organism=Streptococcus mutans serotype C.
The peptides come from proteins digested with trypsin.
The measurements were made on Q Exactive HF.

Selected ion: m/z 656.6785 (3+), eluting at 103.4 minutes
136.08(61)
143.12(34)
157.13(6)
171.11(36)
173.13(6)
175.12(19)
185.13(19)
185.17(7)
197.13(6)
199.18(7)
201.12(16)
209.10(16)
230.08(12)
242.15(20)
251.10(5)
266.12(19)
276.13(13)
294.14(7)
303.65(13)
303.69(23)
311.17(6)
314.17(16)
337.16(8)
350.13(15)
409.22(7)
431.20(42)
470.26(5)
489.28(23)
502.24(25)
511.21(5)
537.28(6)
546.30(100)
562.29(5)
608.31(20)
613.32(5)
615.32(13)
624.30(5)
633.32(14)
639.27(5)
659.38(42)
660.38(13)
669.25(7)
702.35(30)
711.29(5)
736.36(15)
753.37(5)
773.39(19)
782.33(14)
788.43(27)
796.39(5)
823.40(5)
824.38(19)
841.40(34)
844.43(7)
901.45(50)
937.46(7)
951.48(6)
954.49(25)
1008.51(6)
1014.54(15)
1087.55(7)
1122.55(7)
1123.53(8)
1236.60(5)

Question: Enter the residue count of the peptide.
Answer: The peptide has 20 residues.

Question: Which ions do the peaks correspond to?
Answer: a2 (157.13) | b2 (185.13) | internal-AGI (242.15) | y2-H2O (276.13) | y2 (294.14) | b3 (314.17) | internal-AHQ (337.16) | internal-SLAH (409.22) | y3 (431.20) | y4 (502.24) | y5 (615.32) | y6 (702.35) | y7 (773.39) | b9-H2O (823.40) | b9-NH3 (824.38) | b9 (841.40) | y8 (844.43) | y9 (901.45) | b10-NH3 (937.46) | b10 (954.49) | y10 (1014.54)

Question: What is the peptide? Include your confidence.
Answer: IAELGNDAGIIGAASLAHQF - 99%